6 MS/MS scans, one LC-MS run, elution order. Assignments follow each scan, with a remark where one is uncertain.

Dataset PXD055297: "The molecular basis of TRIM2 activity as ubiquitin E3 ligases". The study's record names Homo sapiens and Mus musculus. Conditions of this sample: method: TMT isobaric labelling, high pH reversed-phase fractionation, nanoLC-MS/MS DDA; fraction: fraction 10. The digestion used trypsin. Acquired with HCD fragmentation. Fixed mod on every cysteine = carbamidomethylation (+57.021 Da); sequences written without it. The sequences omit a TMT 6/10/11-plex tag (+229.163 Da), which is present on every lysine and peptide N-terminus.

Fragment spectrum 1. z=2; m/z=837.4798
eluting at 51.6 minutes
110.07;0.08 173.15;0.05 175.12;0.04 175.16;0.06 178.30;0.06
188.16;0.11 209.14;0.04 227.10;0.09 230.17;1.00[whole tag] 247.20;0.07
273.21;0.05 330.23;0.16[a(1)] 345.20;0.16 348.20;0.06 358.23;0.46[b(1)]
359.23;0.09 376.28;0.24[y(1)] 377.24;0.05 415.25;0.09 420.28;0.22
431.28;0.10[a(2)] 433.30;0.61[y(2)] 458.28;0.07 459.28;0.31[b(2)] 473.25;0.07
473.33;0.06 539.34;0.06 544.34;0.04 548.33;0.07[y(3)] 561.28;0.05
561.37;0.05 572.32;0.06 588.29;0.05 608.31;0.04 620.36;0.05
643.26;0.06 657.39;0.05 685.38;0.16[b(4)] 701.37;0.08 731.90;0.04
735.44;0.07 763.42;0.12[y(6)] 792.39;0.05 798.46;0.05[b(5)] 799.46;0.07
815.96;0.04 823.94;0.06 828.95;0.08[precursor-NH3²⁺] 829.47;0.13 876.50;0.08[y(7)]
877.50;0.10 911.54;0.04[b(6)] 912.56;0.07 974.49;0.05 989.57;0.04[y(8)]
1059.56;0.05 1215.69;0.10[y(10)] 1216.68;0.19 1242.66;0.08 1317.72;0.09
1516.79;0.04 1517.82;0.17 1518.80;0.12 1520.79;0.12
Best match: QTPEILGSAN(+0.98)GK [0.99]
Elemental formula: C67[13C]8H126N16[15N]2O24; Calculated mass: 1672.9401 Da; Cleavages seen: 8 of 11; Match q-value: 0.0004; From protein: Histone-lysine N-methyltransferase NSD2 (Nsd2, Q8BVE8); Location: 23-34

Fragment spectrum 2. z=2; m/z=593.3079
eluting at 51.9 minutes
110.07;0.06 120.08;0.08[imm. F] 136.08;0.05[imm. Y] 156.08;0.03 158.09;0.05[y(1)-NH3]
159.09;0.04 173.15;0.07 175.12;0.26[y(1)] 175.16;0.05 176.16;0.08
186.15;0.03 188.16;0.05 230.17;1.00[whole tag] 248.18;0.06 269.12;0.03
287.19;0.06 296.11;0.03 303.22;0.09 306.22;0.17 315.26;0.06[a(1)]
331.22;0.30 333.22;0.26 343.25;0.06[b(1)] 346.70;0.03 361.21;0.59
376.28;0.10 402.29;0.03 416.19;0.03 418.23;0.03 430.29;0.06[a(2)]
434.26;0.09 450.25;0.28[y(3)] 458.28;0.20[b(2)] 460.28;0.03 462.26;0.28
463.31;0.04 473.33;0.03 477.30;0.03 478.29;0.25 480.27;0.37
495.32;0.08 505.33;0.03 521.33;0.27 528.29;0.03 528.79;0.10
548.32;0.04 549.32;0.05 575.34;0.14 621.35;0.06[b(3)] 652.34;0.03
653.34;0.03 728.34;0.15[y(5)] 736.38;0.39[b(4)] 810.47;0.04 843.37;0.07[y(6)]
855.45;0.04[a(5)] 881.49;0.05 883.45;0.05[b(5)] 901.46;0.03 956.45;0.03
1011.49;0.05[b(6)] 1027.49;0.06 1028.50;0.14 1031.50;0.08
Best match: LDYDFQR [0.98]
Elemental formula: C51[13C]4H81N12[15N]O16; Calculated mass: 1184.6029 Da; Cleavages seen: 6 of 6; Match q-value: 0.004

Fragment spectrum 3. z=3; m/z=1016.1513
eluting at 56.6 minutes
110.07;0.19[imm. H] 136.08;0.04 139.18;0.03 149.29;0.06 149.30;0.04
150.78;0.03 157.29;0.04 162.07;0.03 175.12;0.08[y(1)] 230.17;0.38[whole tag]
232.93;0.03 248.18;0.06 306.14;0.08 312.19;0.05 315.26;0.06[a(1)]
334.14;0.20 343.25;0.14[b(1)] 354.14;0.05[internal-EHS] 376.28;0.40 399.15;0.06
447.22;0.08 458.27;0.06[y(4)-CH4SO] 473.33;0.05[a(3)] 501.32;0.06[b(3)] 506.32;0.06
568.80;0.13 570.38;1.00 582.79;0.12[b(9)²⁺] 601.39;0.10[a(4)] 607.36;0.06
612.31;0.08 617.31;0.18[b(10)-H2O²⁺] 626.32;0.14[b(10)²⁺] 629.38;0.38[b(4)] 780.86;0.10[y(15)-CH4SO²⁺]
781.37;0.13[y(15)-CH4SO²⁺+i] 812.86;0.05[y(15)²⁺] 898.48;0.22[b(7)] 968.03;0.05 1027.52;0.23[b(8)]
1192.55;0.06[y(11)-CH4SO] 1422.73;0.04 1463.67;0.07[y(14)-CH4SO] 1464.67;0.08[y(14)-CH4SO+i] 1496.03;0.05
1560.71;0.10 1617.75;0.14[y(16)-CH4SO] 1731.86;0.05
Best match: LTGQPGDEHSLGPPSSSCGSLTESLM(+15.99)R at M+1 [0.70]; else LTGQPGDEHSLGPP(+15.99)SSSCGSLTESLMR at M+1 [0.10]; else LTGQPGDEHSLGP(+15.99)PSSSCGSLTESLMR at M+1 [0.10]
Localization is not certain.
From protein: A-kinase anchor protein 9 (Akap9, Q70FJ1); Location: 3454-3480

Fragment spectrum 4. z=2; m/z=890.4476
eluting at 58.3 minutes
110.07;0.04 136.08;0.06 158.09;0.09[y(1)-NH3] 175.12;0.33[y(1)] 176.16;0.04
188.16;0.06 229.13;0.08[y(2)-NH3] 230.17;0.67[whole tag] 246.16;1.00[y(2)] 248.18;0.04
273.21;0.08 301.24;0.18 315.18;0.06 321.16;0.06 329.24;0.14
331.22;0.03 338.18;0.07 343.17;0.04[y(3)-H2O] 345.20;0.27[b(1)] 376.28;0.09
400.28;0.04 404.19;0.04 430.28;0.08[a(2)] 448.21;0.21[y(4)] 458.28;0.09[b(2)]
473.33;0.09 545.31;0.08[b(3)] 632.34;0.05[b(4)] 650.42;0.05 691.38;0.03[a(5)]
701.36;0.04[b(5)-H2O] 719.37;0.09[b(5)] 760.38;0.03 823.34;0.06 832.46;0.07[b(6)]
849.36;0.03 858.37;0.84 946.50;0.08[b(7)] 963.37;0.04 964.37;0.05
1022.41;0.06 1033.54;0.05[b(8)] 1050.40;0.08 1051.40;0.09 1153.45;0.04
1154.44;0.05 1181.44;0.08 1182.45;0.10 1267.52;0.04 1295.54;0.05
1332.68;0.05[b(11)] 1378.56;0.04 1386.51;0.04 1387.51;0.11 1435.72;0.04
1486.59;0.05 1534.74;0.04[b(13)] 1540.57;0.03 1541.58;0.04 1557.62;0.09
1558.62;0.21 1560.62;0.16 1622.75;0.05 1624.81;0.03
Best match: DISSSLNSLADSN(+0.98)AR [0.99]
Elemental formula: C69[13C]4H123N20[15N]O30; Calculated mass: 1778.8849 Da; Cleavages seen: 11 of 14; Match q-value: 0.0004

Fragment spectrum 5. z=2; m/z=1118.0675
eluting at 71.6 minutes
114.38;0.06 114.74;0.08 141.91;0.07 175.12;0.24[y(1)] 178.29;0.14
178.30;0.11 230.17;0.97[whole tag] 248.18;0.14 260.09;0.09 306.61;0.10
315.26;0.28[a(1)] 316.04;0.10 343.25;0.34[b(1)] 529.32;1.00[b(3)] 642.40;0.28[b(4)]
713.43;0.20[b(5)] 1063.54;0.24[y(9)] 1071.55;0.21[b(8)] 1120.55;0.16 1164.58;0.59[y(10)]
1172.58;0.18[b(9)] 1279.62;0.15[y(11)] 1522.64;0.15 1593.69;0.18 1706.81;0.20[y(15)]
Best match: IADLANEDTPQLYVACGR [0.90]
Elemental formula: C93[13C]4H156N25[15N]O32S; Calculated mass: 2234.1204 Da; Cleavages seen: 8 of 17; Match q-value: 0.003

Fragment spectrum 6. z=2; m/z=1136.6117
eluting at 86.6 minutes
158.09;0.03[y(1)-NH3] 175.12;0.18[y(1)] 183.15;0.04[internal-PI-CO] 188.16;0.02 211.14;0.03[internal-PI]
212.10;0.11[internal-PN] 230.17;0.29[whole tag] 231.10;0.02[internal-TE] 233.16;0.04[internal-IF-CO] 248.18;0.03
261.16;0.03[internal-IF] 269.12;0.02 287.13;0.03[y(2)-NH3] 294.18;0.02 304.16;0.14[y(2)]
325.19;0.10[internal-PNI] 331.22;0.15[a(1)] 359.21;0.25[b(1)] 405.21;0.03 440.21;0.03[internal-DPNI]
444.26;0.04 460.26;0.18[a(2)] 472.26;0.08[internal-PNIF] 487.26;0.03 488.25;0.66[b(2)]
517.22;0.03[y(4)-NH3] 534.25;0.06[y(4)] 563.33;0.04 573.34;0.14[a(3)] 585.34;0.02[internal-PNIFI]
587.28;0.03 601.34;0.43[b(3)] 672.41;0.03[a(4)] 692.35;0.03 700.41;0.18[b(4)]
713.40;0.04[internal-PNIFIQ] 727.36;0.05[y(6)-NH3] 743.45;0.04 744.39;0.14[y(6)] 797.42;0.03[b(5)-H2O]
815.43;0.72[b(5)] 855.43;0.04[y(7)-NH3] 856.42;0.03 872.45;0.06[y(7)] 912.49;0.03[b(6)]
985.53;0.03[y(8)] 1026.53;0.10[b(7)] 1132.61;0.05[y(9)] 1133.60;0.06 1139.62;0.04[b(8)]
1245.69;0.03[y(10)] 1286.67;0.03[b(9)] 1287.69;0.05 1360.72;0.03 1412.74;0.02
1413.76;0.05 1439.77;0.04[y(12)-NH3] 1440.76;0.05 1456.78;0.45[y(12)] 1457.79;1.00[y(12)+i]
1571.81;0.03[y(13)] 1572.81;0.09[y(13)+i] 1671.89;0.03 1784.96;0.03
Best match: EELVDPNIFIQPITEER at M+1 [0.99]
Elemental formula: C99[13C]4H164N23[15N]O33; Calculated mass: 2270.1997 Da; Cleavages seen: 14 of 16; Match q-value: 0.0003